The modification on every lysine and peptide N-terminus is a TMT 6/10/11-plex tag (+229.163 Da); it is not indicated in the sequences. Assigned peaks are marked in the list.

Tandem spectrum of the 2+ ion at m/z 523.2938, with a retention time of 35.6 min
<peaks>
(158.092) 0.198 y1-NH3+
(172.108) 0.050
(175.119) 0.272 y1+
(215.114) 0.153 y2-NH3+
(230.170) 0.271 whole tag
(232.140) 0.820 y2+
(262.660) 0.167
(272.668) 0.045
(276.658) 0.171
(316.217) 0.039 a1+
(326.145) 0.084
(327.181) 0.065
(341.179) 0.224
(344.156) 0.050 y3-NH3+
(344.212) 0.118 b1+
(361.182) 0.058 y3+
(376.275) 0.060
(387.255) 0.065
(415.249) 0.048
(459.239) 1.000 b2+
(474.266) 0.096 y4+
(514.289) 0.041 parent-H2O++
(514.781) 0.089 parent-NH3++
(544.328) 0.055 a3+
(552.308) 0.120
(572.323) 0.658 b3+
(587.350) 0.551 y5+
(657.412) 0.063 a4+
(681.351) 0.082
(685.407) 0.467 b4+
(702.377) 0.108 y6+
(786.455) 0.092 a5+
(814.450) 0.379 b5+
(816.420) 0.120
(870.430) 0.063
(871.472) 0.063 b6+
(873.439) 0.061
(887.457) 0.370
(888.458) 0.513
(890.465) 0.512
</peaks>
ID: NDILEGR [99%]
Theoretical neutral mass: 1044.5767 Da; Precursor mass error: -3.5 ppm; Explained intensity: 67%; Bonds covered: 6 of 6; Order taken from the database: none

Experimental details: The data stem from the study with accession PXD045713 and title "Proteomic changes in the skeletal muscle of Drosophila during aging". The specimen is from Drosophila melanogaster. Sample details: run type: fraction series; strain: w1118; material: thorax (skeletal muscle), male; mixed conditions: age 1 week and 8 weeks; fraction: 4. Digestion: trypsin. Instrument: Orbitrap Fusion, HCD.